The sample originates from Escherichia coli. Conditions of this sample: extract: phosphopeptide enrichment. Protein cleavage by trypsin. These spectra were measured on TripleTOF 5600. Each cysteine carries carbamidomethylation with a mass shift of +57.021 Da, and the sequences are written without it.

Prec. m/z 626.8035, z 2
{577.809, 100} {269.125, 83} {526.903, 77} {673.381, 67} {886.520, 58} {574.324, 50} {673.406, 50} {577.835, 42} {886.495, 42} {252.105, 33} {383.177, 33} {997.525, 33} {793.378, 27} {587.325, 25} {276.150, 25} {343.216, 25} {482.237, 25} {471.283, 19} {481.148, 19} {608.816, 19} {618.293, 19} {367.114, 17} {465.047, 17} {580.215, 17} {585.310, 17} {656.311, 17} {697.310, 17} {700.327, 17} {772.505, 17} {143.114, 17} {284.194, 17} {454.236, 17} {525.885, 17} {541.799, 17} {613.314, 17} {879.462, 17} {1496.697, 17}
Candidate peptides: {"S(+79.97)AQNVVNALEK": "secure, 99%"}
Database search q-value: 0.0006 | From protein: DNA ligase (ligA, Q8XBL5) | Species: Escherichia coli | Order not fixed by the main ion series: S1-Q3, N7-L9, E10-K11
Peak annotations: b3-H3PO4 at 269.125, y2 at 276.150, b4 at 481.148, b5-H3PO4 at 482.237, y5 at 574.324, prec-H3PO4(2+) at 577.809, b5 at 580.215, prec-NH3(2+) at 618.293, y6 at 673.381, b9-H3PO4 at 879.462, y8 at 886.495, y9-NH3 at 997.525